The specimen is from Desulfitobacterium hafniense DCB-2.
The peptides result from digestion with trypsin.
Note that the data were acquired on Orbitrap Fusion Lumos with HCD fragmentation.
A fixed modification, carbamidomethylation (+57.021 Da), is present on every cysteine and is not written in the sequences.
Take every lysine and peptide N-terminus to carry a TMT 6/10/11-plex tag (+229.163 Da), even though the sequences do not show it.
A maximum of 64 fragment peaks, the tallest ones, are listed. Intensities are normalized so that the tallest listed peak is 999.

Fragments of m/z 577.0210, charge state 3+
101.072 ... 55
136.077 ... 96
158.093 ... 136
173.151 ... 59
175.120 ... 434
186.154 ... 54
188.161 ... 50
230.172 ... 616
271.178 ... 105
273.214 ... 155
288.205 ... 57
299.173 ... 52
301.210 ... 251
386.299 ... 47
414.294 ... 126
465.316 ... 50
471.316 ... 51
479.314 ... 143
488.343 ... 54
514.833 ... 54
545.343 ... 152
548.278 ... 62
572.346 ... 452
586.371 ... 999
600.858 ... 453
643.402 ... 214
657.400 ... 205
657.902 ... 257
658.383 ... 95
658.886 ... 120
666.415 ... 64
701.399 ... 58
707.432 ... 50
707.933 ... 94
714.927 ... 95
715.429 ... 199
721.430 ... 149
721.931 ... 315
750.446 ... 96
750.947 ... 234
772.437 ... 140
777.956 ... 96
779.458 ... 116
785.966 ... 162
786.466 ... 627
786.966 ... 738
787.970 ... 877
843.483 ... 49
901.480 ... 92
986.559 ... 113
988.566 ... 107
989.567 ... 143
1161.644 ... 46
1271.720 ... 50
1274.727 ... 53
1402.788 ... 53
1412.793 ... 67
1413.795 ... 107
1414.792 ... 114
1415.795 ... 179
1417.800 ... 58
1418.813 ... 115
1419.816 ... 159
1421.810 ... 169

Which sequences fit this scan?
ALGKEADGLQLR - secure

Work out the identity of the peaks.
175.120: y1; 288.205: y2; 586.371: y5; 701.399: y6; 772.437: y7; 901.480: y8; 658.383: y10 2+; 714.927: y11 2+; 301.210: b1; 414.294: b2; 471.316: b3; 479.314: b5 2+; 514.833: b6 2+; 572.346: b7 2+; 600.858: b8 2+; 657.400: b9 2+; 721.430: b10 2+; 158.093: y1-NH3; 271.178: y2-NH3; 273.214: a1; 386.299: a2; 299.173: int. GLQ; 101.072: imm(Q); 230.172: intact tag; 657.902: b9 2+ iso1; 658.886: y10 2+ iso1

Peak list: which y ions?
y1, y2, y5, y6, y7, y8, y10 and y11.

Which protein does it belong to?
Pyruvate:ferredoxin oxidoreductase (Dhaf_0054, B8FY18), residues 728 to 739.

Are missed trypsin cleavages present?
1, namely after K4.